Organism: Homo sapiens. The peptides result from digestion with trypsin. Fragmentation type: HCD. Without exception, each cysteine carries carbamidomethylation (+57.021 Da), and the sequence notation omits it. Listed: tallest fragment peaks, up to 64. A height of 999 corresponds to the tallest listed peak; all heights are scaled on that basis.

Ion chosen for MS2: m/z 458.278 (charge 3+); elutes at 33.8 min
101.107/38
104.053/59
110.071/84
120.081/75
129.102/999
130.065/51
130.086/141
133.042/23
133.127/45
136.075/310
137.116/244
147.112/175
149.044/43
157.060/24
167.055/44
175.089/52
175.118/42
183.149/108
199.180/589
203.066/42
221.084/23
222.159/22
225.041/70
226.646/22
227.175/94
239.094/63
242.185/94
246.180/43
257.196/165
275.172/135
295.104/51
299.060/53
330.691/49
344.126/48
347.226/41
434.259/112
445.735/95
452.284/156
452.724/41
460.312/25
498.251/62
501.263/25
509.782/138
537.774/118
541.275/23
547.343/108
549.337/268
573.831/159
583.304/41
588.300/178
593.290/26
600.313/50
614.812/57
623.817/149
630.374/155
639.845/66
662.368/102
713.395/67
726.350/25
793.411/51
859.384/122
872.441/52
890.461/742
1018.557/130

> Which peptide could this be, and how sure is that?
{"IIKKPMDLSTVK": "99%"}

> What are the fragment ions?
129.102 (y_1-H2O) | 890.461 (y_8) | 199.180 (a_2) | 147.112 (y_1) | 257.196 (int(KK)) | 573.831 (y_10 2+) | 630.374 (y_11 2+) | 130.086 (y_1-NH3) | 509.782 (y_9 2+) | 1018.557 (y_9) | 434.259 (y_4) | 547.343 (y_5) | 662.368 (y_6) | 445.735 (y_8 2+) | 242.185 (b_4 2+) | 227.175 (b_2) | 104.053 (immonium M) | 793.411 (y_7) | 344.126 (int(PMD)) | 246.180 (y_2) | 347.226 (y_3) | 101.107 (immonium K) | 501.263 (y_9-NH3 2+)

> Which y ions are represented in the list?
y1, y2, y3, y4, y5, y6, y7, y8, y9, y10 and y11.

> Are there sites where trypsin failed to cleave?
Total missed: 1 (after K3).

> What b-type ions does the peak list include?
b2 and b4.

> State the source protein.
E3 ubiquitin-protein ligase TRIM33 (TRIM33, Q9UPN9), residues 996 to 1007.